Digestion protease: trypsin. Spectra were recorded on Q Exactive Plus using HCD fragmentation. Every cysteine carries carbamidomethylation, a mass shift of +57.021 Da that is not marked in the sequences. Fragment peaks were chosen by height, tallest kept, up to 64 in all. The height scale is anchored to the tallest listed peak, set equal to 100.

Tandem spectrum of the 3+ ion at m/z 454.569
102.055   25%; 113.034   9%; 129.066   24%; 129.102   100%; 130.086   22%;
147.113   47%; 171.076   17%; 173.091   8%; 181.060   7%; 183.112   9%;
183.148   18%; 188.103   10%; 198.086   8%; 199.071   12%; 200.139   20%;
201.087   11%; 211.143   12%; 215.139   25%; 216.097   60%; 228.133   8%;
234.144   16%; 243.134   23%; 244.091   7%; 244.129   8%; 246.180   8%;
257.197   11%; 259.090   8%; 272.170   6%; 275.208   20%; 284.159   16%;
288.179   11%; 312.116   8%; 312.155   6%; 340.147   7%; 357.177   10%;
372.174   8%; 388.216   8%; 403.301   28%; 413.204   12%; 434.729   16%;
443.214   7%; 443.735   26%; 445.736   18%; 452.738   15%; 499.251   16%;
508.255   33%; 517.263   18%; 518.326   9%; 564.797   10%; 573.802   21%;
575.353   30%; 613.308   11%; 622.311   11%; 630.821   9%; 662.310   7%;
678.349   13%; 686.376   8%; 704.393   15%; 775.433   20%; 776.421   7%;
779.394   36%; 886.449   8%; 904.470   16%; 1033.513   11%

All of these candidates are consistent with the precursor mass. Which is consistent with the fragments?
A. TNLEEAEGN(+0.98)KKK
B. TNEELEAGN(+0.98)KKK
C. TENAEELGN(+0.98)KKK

TNLEEAEGN(+0.98)KKK, labeled A. b and y ions matched in the spectrum: 16 for A, 11 for B and 7 for C.

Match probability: 99%
Matched peaks: {"y1": 147.113, "y2": 275.208, "y3": 403.301, "y4": 518.326, "y5": 575.353, "y5^2": 288.179, "y6": 704.393, "y7": 775.433, "y7^2": 388.216, "y8": 904.470, "y8^2": 452.738, "y9": 1033.513, "y9^2": 517.263, "y10^2": 573.802, "y11^2": 630.821, "b2": 216.097, "y1-H2O": 129.102, "y1-NH3": 130.086, "y2-H2O": 257.197, "y6-H2O": 686.376, "y8-H2O^2": 443.735, "y9-H2O^2": 508.255, "y10-H2O^2": 564.797, "y11-NH3^2": 622.311, "b2-H2O": 198.086, "b2-NH3": 199.071, "b3-NH3": 312.155, "a2": 188.103, "int EA-CO": 173.091, "int NL-CO": 200.139, "int EA": 201.087, "int LE-CO": 215.139, "int NL": 228.133, "int LE": 243.134, "int N(+0.98)K": 244.129, "int EE": 259.090, "int NLE": 357.177, "int LEE": 372.174, "int LEEA": 443.214, "immonium E": 102.055}